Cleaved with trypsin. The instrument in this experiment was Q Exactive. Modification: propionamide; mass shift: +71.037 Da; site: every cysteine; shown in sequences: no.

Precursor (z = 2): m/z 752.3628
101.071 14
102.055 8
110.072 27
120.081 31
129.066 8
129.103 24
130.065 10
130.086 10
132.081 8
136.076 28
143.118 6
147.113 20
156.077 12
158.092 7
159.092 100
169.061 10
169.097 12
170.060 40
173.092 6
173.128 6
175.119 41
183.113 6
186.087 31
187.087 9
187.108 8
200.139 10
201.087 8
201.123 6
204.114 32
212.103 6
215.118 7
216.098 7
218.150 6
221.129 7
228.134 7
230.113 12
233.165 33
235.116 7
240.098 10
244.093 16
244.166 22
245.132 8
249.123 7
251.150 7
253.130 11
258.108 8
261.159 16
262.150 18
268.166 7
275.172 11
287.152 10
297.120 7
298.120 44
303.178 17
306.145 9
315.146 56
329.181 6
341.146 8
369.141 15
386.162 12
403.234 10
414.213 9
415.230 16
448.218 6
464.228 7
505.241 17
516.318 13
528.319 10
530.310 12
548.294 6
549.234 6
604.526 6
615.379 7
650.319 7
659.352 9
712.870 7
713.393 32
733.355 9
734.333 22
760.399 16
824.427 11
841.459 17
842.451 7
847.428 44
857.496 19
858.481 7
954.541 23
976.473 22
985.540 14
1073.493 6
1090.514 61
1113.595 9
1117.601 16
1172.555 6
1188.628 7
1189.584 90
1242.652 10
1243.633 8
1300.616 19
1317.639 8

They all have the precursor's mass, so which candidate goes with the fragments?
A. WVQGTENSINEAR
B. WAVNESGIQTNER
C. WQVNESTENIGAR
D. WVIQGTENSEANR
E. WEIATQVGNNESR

WQVNESTENIGAR, option C.

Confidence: near certain
Fragment ions:
175.119 y1
303.178 y3
530.310 y5
659.352 y6
760.399 y7
847.428 y8
976.473 y9
1090.514 y10
1189.584 y11
1317.639 y12
315.146 b2
414.213 b3
158.092 y1-NH3
1073.493 y10-NH3
1172.555 y11-NH3
1300.616 y12-NH3
650.319 y12-H2O++
298.120 b2-NH3
287.152 a2
101.071 imm(Q)
102.055 imm(E)
159.092 imm(W)